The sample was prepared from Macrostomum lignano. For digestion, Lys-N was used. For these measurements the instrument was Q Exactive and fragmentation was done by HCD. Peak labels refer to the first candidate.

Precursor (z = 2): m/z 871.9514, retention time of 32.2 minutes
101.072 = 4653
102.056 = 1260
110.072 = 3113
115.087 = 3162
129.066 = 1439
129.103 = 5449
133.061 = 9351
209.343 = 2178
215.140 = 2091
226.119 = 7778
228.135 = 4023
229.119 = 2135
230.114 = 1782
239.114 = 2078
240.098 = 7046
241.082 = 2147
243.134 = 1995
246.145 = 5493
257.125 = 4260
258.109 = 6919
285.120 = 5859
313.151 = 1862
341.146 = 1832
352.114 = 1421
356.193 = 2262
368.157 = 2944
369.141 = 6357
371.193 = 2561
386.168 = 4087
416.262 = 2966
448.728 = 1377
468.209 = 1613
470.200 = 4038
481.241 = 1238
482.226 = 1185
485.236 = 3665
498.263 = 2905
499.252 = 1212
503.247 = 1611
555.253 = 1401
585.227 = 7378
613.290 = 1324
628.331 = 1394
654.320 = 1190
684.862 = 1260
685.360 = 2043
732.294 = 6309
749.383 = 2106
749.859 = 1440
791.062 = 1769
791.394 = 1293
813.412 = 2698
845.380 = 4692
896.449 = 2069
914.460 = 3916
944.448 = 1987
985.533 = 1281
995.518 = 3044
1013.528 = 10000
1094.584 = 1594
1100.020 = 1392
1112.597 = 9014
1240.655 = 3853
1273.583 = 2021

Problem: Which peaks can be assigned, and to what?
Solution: {"133.06": "y1 +N", "246.15": "y2 +L", "503.25": "y4 +QE", "628.33": "b5", "685.36": "b6 +G", "813.41": "b8 +GA", "914.46": "b9 +T", "1013.53": "b10 +V", "1112.60": "b11 +V", "1240.66": "b12 +Q", "684.86": "b13²⁺ +Q", "749.38": "b14²⁺ +E", "228.14": "y2-H2O", "229.12": "y2-NH3", "485.24": "y4-H2O", "613.29": "y5-H2O", "896.45": "b9-H2O", "448.73": "b9-H2O²⁺", "995.52": "b10-H2O", "498.26": "b10-H2O²⁺", "1094.58": "b11-H2O", "985.53": "a10", "230.11": "int GAT", "356.19": "int VQQ", "368.16": "int QQE-H2O", "371.19": "int QEL", "386.17": "int QQE", "499.25": "int QQEL", "101.07": "imm. Q", "102.06": "imm. E"}

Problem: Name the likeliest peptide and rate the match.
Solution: KLEEQGGATVVQQELN - 0.99

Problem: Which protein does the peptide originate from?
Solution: Myosin heavy chain (BOX15_Mlig030327g1, A0A267EE99), residues 1146 to 1161 (other genes whose proteins hold it: 2).

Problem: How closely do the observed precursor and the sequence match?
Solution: Theory gives m/z 871.9496; the error is then +2.1 ppm.